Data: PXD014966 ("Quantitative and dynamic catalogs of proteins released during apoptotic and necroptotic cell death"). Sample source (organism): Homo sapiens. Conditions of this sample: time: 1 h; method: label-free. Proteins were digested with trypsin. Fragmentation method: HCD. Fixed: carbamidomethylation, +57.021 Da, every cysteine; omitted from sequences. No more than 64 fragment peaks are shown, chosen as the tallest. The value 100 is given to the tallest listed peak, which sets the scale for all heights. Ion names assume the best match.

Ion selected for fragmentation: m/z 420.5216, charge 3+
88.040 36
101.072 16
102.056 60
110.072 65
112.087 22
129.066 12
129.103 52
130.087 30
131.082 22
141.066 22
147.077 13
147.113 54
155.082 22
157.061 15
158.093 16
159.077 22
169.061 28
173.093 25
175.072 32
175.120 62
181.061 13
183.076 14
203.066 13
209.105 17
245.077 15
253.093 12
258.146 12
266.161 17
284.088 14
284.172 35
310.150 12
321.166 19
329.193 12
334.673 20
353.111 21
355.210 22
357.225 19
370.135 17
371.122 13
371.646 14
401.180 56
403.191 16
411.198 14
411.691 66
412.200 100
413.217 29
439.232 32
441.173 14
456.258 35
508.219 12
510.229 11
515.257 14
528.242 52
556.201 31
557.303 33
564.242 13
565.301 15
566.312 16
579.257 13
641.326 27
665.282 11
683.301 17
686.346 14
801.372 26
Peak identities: 147.113 y1 | 284.172 y2 | 355.210 y3 | 456.258 y4 | 557.303 y5 | 686.346 y6 | 801.372 y7 | 129.103 y1-H2O | 130.087 y1-NH3 | 266.161 y2-H2O | 439.232 y4-NH3 | 334.673 y6-H2O++ | 169.061 b2-NH3 | 284.088 b3-NH3 | 370.135 b4-H2O | 371.122 b4-NH3 | 441.173 b5-H2O | 556.201 b6-H2O | 101.072 a1 | 158.093 a2 | 310.150 internal TAH | 411.198 internal TTAH | 88.040 Imm-D | 102.056 Imm-E | 110.072 Imm-H
ID: QGDSADETTAHK (high, 99%)
PTMs: none | Chemical formula: C49H78N16O23 | Calculated mass: 1258.5426 Da | Error: +0.3 ppm | Matched intensity: 43% | Bond coverage: 7 of 11 | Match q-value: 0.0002 | Source protein: CKLF-like MARVEL transmembrane domain-containing protein 3 (CMTM3, Q96MX0) | Species: Homo sapiens | Precursor neutral mass: 1258.543 Da